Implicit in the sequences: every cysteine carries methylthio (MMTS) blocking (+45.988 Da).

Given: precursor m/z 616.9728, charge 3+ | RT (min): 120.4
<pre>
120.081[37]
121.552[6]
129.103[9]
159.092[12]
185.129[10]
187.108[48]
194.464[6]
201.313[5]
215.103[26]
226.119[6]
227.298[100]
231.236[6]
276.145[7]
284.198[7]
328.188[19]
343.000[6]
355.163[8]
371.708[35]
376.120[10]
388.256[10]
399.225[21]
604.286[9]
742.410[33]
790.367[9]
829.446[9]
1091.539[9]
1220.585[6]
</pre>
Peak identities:
y_4 388.256
y_7 +PEQ 742.410
y_7++ 371.708
y_8 +S 829.446
y_10 +DF 1091.539
y_11 +E 1220.585
b_2 +DV 215.103
b_3 +L 328.188
b_4 +A 399.225
y_1-H2O 129.103
a_2 187.108
int. LA 185.129
int. VLA 284.198
int. PEQ 355.163
int. MED 376.120
immonium F 120.081
Peptide: DVLAVMEDFSPEQLGAK [99%]
Mods: none
Chemical formula: C81H129N19O28S
Monoisotopic mass: 1847.8975 Da
Residues whose order the peaks leave open: D1-V2, V5-M6, D8-F9, P11-Q13, L14-K17

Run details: The sample under study is from Arabidopsis thaliana. Sample details: strain: Col-0; material: seedlings, 7-day-old; extract: streptavidin pull-down of biotinylated proteins, on-bead trypsin digest. The sample was digested using trypsin. The instrument was Orbitrap Exploris 480, and the fragmentation method was HCD.